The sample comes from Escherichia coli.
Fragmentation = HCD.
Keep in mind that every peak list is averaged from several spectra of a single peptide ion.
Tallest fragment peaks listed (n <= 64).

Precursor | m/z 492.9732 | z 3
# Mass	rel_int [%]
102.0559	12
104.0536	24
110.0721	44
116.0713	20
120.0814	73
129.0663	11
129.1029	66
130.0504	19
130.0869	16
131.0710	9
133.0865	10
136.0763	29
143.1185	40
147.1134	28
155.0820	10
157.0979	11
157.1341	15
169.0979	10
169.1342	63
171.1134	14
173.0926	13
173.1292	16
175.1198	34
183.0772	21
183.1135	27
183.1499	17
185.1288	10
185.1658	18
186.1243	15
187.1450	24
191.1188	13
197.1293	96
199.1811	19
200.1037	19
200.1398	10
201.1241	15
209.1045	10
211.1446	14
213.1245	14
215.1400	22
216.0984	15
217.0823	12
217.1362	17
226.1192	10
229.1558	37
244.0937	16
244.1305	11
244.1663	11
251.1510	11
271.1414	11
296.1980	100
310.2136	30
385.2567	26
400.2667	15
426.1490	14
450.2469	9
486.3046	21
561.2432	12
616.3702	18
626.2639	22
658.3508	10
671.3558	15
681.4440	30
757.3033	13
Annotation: 147.1134 -> y1+, 400.2667 -> y3+, 681.4440 -> y6+, 171.1134 -> b2+, 129.1029 -> y1-H2O+, 130.0869 -> y1-NH3+, 143.1185 -> a2+, 110.0721 -> immonium H, 136.0763 -> immonium Y
Possible peptides:
1) GIIIHYVPALPRK, highly likely
Modifications: none
Molecular formula: C71H117N19O15
Matched intensity: 20%
Stretches of unproven order: G1-I2, I3-V7, P8-L10, P11-R12